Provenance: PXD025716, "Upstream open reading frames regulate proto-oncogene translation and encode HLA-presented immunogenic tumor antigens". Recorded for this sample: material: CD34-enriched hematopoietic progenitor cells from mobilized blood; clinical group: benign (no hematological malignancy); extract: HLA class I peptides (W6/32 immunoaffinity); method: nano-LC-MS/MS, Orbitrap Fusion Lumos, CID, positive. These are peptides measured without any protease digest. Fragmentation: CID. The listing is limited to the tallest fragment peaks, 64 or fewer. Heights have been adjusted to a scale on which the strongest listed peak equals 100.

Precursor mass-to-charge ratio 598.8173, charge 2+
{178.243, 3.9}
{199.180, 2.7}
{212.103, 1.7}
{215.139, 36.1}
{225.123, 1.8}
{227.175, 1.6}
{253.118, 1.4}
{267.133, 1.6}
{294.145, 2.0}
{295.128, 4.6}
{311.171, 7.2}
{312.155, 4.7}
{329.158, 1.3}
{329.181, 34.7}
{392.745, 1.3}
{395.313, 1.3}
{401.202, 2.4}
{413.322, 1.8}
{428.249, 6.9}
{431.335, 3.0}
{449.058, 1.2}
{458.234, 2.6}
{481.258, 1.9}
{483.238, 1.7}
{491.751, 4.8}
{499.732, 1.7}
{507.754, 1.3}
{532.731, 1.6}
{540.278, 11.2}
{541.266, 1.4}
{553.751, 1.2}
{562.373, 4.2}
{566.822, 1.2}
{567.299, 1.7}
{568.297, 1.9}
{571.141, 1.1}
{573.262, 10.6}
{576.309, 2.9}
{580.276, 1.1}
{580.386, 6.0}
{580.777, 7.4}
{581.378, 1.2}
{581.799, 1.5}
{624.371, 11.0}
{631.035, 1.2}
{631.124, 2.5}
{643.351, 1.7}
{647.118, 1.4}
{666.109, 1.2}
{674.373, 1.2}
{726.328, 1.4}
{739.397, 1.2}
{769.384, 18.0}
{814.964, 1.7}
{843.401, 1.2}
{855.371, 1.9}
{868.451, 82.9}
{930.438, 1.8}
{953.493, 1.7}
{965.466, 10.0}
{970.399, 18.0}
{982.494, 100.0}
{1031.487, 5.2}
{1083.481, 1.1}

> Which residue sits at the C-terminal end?
V (valine).

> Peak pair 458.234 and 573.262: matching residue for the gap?
The distance between the peaks is 115.028, which fits the residue mass of aspartate (D), 115.027.

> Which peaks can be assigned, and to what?
* 215.139 = y2
* 329.181 = y3
* 428.249 = y4
* 624.371 = y6
* 739.397 = y7
* 953.493 = y9
* 458.234 = b4
* 573.262 = b5
* 769.384 = b7
* 868.451 = b8
* 982.494 = b9
* 491.751 = b9^2
* 540.278 = b10^2
* 311.171 = y3-H2O
* 312.155 = y3-NH3
* 965.466 = b9-NH3
* 483.238 = b9-NH3^2
* 212.103 = NP internal

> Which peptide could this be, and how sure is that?
SRVDDPVVNPV
ID confidence: 99%

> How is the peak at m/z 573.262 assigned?
The m/z 573.262 peak is b5, meaning the first 5 residues (SRVDD), charge 1+.

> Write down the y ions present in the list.
y2, y3, y4, y6, y7 and y9.

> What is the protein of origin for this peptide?
Protein Niban 1 (NIBAN1, Q9BZQ8), residues 658 to 668.

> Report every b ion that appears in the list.
b4, b5, b7, b8, b9 and b10.